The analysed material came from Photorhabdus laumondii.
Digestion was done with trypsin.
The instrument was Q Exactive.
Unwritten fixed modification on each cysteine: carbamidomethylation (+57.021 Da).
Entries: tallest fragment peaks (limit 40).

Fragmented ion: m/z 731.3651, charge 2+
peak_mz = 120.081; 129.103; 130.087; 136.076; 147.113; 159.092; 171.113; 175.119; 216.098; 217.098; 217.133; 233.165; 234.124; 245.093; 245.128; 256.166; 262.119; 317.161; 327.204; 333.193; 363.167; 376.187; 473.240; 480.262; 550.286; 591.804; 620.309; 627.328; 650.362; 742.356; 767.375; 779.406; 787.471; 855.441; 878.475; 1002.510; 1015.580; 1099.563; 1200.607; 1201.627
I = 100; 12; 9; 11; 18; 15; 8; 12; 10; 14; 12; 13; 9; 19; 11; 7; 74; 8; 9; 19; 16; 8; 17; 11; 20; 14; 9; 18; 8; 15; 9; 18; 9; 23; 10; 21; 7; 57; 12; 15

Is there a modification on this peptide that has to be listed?
No, none to report.

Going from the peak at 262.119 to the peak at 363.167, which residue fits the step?
The gap amounts to 101.048; the matching residue is threonine (T) at residue mass 101.048.

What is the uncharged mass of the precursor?
First m/z − 1.00728, then × 2: 1460.716 Da.

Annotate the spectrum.
immonium F 120.081 | y1-H2O 129.103 | y1-NH3 130.087 | y1 147.113 | immonium W 159.092 | internal NT 216.098 | internal PF-CO 217.133 | a2 234.124 | b2-NH3 245.093 | internal PF 245.128 | b2 262.119 | y2 333.193 | b3 363.167 | internal FLD 376.187 | internal PFLD 473.240 | y3 480.262 | y8++ 550.286 | y9-H2O++ 591.804 | internal PFLDF 620.309 | y4 627.328 | y5 742.356 | internal PFLDFF 767.375 | y6 855.441 | y7 1002.510 | y8 1099.563 | y9 1200.607 | y9 M+1 1201.627

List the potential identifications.
  FNTPFLDFFWK, 0.99
Probably mixed in: AAIAVLSYPALELVEYQIAR (3+), giving y1 175.119 | b3 256.166 | b4 327.204 | y5 650.362 | y6 779.406 | y7 878.475